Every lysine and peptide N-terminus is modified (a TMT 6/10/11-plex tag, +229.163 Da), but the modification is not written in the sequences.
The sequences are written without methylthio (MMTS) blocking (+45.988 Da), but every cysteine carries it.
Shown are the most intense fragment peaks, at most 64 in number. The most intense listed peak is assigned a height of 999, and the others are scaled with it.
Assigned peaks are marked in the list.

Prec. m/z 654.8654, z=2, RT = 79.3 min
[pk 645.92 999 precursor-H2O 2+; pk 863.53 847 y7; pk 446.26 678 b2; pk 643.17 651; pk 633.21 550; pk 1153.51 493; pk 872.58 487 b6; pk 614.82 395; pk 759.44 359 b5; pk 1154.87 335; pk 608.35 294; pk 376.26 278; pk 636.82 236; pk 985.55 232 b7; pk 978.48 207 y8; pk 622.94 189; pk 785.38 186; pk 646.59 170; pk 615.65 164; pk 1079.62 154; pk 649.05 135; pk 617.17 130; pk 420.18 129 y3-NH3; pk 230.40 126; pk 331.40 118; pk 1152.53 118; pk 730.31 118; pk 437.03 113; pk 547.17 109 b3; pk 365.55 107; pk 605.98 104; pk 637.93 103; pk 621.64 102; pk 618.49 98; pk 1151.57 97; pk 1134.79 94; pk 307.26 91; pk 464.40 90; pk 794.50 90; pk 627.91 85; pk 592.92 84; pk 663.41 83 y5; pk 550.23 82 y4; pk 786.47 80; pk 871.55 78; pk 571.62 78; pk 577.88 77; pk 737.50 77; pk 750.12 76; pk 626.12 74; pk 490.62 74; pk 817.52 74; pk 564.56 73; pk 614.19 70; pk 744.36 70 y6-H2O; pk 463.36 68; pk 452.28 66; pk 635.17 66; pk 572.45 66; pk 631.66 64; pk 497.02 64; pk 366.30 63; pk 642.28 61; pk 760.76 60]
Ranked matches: {"TDTVLILCR": "99%"}
Modifications: only the fixed ones | Elemental formula: C53[13C]4H102N13[15N]O16S2 | Monoisotopic mass: 1307.7144 Da | Explained intensity: 36% | Protein match: Calcyclin-binding protein (CACYBP, Q9HB71) | Protein positions: 147-155 | Measured neutral mass: 1307.716 Da | Residues whose order the peaks leave open: C8-R9

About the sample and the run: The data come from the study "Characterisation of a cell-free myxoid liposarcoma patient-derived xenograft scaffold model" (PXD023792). Biological source: Homo sapiens. Decellularised scaffolds were homogenised, lysed in SDS/TEAB, reduced, alkylated (MMTS) and trypsin-digested by FASP, then TMT-labelled and analysed by LC-MS/MS on an Orbitrap Fusion. Sample conditions: material: decellularised tumour scaffold; clinical group: myxoid liposarcoma. Proteins were subjected to digestion with trypsin. Instrument used: Orbitrap Fusion. Fragmentation used: CID. Fragment m/z values are accurate only to about 0.5.